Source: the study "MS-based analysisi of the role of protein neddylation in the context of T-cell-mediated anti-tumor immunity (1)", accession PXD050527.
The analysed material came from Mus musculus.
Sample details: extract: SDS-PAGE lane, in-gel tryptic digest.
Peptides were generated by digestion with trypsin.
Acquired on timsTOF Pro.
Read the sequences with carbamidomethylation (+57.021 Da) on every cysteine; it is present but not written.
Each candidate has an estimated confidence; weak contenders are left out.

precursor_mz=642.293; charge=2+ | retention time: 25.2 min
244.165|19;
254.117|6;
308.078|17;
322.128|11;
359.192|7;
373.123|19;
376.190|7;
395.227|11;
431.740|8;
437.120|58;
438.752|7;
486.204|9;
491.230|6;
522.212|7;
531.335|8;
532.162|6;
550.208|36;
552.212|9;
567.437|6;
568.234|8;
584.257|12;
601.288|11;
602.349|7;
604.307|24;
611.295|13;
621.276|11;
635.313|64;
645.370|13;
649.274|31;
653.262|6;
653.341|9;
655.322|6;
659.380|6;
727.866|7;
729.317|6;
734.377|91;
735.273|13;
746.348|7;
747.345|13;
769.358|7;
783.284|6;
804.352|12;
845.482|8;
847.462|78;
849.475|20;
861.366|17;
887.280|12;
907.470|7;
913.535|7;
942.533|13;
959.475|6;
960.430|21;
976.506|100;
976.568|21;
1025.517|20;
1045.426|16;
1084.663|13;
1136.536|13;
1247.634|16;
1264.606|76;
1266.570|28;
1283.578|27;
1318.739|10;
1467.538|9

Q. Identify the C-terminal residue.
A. K, lysine.

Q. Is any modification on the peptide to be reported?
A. Modified: yes (oxidation on M1).

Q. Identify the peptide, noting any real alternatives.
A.
#1 M[+15.9949]CEIVFEDPK | 99%

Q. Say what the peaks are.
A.
y2: 244.17
y3: 359.19
y5: 635.31
y6: 734.38
y7: 847.46
y8: 976.51
y9: 1136.54
b2: 308.08
b3: 437.12
b4: 550.21
b5: 649.27
y8-NH3: 959.48
b3-CH4SO: 373.12
b4-CH4SO: 486.20
a4: 522.21
a5: 621.28
prec: 1283.58
int VFE: 376.19

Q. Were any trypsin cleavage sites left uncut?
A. No, none.

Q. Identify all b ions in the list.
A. b2, b3, b4 and b5.

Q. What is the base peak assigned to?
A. The peak at m/z 976.506 is the ion y8, which here means the last 8 residues (EIVFEDPK), charge 1+.

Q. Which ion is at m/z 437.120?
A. m/z 437.120 corresponds to b3, i.e. the first 3 residues (MCE), charge 1+.